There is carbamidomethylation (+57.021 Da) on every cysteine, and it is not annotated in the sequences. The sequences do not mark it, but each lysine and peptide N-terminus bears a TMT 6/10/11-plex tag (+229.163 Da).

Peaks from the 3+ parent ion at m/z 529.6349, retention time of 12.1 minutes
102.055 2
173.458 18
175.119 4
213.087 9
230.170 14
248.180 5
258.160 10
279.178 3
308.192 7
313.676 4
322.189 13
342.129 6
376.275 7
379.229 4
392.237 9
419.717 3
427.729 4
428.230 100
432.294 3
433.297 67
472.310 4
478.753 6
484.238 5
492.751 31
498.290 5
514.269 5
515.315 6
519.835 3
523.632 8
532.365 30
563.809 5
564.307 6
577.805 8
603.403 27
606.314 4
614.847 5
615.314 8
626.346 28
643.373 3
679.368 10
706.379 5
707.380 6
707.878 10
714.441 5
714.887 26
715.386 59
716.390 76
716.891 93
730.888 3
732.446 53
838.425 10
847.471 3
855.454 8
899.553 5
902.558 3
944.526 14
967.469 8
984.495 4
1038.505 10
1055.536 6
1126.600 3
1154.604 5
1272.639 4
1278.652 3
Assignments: [(102.055, "E immonium"), (213.087, "int PD"), (230.170, "whole tag"), (258.160, "b2^2"), (313.676, "b3-17^2"), (322.189, "b3^2"), (342.129, "int PDE"), (376.275, "y1"), (419.717, "b5-17^2"), (428.230, "b5^2"), (433.297, "y2"), (484.238, "b6-17^2"), (492.751, "b6^2"), (498.290, "b2-17"), (515.315, "b2"), (523.632, "precursor-18^3"), (532.365, "y3"), (577.805, "b8^2"), (603.403, "y4"), (606.314, "b9^2"), (614.847, "y9^2"), (626.346, "b3-17"), (643.373, "b3"), (714.441, "y5-18"), (732.446, "y5"), (838.425, "b5-17"), (847.471, "y6"), (855.454, "b5"), (944.526, "y7"), (967.469, "b6-17"), (984.495, "b6"), (1038.505, "b7-17"), (1055.536, "b7"), (1126.600, "a8"), (1154.604, "b8")]
Best match: ERQPDEAVGK (very high, 99%)
Modifications: only the fixed ones
Formula: C62[13C]8H117N17[15N]2O22
Calculated monoisotopic mass: 1585.8830 Da
Backbone bonds with an ion: 9 of 9
Organism: Homo sapiens

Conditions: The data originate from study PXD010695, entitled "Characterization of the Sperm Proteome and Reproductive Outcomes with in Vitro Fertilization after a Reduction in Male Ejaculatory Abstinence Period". The sample originates from Homo sapiens. Digestion of the proteins employed trypsin. Instrument: Orbitrap Fusion (fragmentation by HCD).